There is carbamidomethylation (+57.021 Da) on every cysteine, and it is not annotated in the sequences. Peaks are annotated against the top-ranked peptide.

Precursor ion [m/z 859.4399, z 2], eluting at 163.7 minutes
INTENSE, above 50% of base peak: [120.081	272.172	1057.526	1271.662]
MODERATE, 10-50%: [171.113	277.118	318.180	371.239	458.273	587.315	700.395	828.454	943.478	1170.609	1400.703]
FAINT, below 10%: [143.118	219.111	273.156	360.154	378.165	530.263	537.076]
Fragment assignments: 272.172 -> y2 +PR; 371.239 -> y3 +V; 458.273 -> y4 +S; 587.315 -> y5 +E; 700.395 -> y6 +L; 828.454 -> y7 +Q; 943.478 -> y8 +D; 1057.526 -> y9 +N; 1170.609 -> y10 +L; 1271.662 -> y11 +T; 1400.703 -> y12 +E; 171.113 -> b2 +VA; 318.180 -> b3 +F; 530.263 -> b5-H2O; 143.118 -> a2; 219.111 -> internal AF; 277.118 -> internal FE; 360.154 -> internal FET-H2O; 378.165 -> internal FET; 120.081 -> Imm-F
Match: VAFETLNDQLESVPR
Chance of being right: 0.99
Also possible: none
Elemental formula: C75H120N20O26
Monoisotopic mass: 1716.8683 Da
Error: -1.8 ppm
Explained intensity: 98%
Protein: RNA polymerase-associated protein RapA (rapA, Q88NR0)
Taxon: Pseudomonas putida
Precursor neutral mass: 1716.865 Da

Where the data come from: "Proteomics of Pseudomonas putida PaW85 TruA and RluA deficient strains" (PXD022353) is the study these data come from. The sample originates from Pseudomonas putida KT2440. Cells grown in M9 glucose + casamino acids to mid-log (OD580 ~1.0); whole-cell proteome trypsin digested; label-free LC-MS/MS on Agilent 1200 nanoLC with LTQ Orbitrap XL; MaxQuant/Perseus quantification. Sample details: strain: PaW85 (KT2440 isogenic); material: whole cells; genotype: wild type; medium: M9 glucose + casamino acids; time: mid-log phase. The proteins had been digested by trypsin. Instrument of acquisition: LTQ Orbitrap XL.